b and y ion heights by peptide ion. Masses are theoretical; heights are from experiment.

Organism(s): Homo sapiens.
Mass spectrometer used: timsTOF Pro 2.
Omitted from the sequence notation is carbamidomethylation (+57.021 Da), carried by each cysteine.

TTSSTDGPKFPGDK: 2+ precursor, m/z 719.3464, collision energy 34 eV
416.2140:100% "y4"
1022.4789:84% "b10"
960.4785:76% "y9"
845.4516:60% "y8"
788.4301:50% "y7"
593.2413:48% "b6"

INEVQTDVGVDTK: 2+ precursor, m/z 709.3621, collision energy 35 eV
456.2453:100% "b4"
618.3457:66% "y6"
248.1605:65% "y2"
584.3038:59% "b5"
834.4203:58% "y8"
1190.5900:53% "y11"
1055.5367:53% "b10"
357.1768:52% "b3"
1061.5474:52% "y10"
962.4789:50% "y9"
363.1874:41% "y3"
733.3727:35% "y7"
519.2773:27% "y5"
1304.6328:23% "y12"
800.3785:19% "b7"

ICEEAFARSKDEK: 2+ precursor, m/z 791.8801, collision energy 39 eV
276.1554:100% "y2"
391.1823:94% "y3"
1192.5779:68% "b10"
1307.6049:56% "b11"
403.1646:50% "b3"
762.4105:50% "y6"
977.4509:50% "b8"
750.3127:46% "b6"
1180.5957:44% "y10"
532.2072:41% "b4"
603.2443:41% "b5"
980.5160:29% "y8"
1309.6383:18% "y11"